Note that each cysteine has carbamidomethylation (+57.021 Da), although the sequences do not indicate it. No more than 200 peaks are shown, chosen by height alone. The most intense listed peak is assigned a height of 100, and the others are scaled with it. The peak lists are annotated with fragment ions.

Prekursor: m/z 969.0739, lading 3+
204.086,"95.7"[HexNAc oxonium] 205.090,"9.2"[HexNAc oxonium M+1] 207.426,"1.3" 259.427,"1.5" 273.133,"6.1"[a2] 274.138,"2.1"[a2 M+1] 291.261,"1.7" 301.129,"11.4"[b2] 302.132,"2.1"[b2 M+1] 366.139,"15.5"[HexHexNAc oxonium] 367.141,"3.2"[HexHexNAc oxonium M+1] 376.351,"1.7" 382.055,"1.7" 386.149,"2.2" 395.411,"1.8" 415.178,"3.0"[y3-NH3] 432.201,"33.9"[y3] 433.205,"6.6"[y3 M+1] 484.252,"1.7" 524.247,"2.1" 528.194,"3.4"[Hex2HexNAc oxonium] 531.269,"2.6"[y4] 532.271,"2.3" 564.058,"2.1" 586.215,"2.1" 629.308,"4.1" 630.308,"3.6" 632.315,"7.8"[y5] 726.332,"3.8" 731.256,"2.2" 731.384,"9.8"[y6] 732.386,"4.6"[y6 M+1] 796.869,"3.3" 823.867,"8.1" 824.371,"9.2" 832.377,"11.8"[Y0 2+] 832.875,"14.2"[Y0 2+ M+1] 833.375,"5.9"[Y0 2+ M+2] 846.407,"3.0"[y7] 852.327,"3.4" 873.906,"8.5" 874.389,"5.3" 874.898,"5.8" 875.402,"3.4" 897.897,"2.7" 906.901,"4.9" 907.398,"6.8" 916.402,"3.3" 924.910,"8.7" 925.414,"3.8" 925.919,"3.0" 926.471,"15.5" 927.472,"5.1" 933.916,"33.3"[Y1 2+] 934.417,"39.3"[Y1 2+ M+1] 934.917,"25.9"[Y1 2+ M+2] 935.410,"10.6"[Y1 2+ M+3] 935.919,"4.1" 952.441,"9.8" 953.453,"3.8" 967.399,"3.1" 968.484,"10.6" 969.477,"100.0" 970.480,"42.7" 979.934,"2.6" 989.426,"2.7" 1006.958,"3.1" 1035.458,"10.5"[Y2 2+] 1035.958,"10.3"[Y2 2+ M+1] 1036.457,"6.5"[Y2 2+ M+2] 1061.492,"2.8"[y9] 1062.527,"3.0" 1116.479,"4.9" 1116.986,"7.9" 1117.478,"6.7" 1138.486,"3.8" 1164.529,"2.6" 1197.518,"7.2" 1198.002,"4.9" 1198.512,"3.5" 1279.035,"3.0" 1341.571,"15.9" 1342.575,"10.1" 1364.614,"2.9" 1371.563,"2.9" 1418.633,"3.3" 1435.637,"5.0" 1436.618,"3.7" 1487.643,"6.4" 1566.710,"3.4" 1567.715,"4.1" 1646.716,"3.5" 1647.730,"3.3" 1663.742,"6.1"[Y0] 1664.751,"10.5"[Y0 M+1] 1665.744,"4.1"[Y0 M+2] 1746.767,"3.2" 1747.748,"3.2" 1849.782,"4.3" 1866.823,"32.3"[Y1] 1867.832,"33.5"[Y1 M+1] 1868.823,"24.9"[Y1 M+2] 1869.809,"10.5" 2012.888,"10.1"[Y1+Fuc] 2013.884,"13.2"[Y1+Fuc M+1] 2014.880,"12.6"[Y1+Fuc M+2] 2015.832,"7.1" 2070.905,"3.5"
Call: HYTN(HexNAc3Hex3Fuc1)SSQDVTVPCR (probable, 90%)
Modifications: an N-glycan of composition HexNAc3Hex3Fuc1 on N4
Explained intensity: 54%
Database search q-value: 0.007

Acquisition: The specimen is from Homo sapiens. Conditions of this sample: material: saliva. The enzyme used for digestion was trypsin. Tandem mass spectra were obtained on Q Exactive by means of HCD fragmentation.